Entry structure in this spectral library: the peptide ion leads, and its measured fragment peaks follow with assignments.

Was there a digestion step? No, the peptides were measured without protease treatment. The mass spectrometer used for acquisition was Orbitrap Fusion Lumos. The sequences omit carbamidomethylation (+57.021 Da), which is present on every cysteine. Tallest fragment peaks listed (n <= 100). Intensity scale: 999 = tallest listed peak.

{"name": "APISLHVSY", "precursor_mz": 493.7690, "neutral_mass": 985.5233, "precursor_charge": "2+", "ions": [[915.491, 999, "y8"], [705.355, 554, "y6"], [818.439, 478, "y7"], [548.318, 453, "int. PISLH"], [734.418, 423], [647.386, 329, "int. PISLHV"], [141.102, 298, "a2"], [169.097, 277, "b2"], [437.249, 264, "int. SLHV"], [183.149, 259, "int. PI-CO"], [619.354, 255, "b6"], [269.112, 255, "y2"], [338.181, 255, "int. SLH"], [550.334, 241], [505.239, 193, "y4"], [451.265, 176, "int. ISLH"], [182.081, 144, "y1"], [716.408, 143], [524.281, 137], [761.413, 116], [637.365, 113], [897.480, 102, "y8-H2O"], [237.134, 86, "int. HV"], [759.433, 77], [211.144, 70, "int. PI"], [520.323, 69], [718.424, 69, "b7"], [522.339, 68], [805.453, 68, "b8"], [423.270, 68], [110.071, 63, "immonium H"], [136.076, 62, "immonium Y"], [591.361, 62, "a6"], [752.425, 56], [199.180, 56], [687.345, 51, "y6-H2O"], [800.428, 51, "y7-H2O"], [618.322, 46, "y5"], [251.149, 43, "int. LH"], [187.107, 37, "int. VS"], [350.218, 36, "int. LHV"], [320.171, 33, "int. SLH-H2O"], [409.254, 32], [619.390, 31], [209.139, 30, "int. HV-CO"], [282.181, 30, "b3"], [690.432, 29, "a7"], [165.055, 29], [411.259, 28, "int. PISL"], [368.180, 26, "y3"], [498.340, 25], [487.227, 25, "y4-H2O"], [798.472, 24], [223.107, 24], [129.102, 24], [298.175, 23, "int. PIS"], [874.499, 22], [260.665, 21], [787.446, 21, "b8-H2O"], [227.175, 21], [872.515, 21], [458.751, 20], [646.393, 20], [251.102, 20, "y2-H2O"], [393.248, 20], [506.272, 18], [557.329, 18], [324.166, 18, "int. HVS"], [369.211, 17, "b4"], [629.374, 16], [120.081, 16], [532.323, 16], [159.112, 16, "int. VS-CO"], [394.224, 15, "b8-H2O 2+"], [688.398, 15], [118.086, 15], [423.127, 15], [464.286, 14, "b5-H2O"], [173.128, 14, "int. IS-CO"], [258.144, 14], [869.507, 13], [482.297, 13, "b5"], [237.122, 13], [617.362, 12], [353.714, 12], [670.410, 12], [373.138, 12], [351.201, 12, "b4-H2O"], [187.143, 12], [419.239, 11], [201.122, 11, "int. IS"], [122.081, 10], [428.286, 10], [189.123, 10], [530.308, 10]]}
Assignment confidence: 99%

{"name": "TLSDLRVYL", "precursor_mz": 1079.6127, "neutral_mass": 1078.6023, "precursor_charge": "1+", "ions": [[663.417, 999, "y5"], [966.524, 421], [1035.579, 259], [550.334, 181, "y4"], [686.382, 157, "b6"], [455.223, 112], [253.165, 109], [1061.594, 95, "precursor-H2O"], [669.356, 94, "b6-NH3"], [417.197, 74, "b4"], [948.508, 65, "b8"], [757.455, 62, "a7"], [352.233, 61], [768.423, 60, "b7-NH3"], [215.138, 54, "b2"], [399.185, 46, "b4-H2O"], [920.515, 45, "a8"], [187.143, 43, "a2"], [316.148, 38, "int. LSD"], [368.191, 35], [651.346, 34], [533.306, 33, "y4-NH3"], [512.268, 31, "b5-H2O"], [778.442, 31, "y6"], [922.499, 31], [785.451, 30, "b7"], [532.321, 29, "y4-H2O"], [673.404, 28], [1020.024, 27], [530.282, 27, "b5"], [658.390, 27, "a6"], [1033.605, 27], [740.419, 24], [201.123, 23, "int. LS"], [295.164, 22, "y2"], [502.285, 20, "a5"], [642.353, 20], [624.769, 19], [505.989, 19], [537.268, 19], [270.191, 18, "int. LR"], [263.138, 18, "int. VY"], [731.392, 18], [211.155, 18], [441.534, 17], [229.117, 15, "int. DL"], [302.169, 15, "b3"], [360.466, 14], [333.695, 14], [112.086, 14, "immonium R-NH3"], [216.889, 13], [333.732, 13], [228.170, 13], [288.152, 13], [129.101, 13], [235.143, 13, "int. VY-CO"], [232.526, 12], [110.071, 11]]}
Assignment confidence: 98%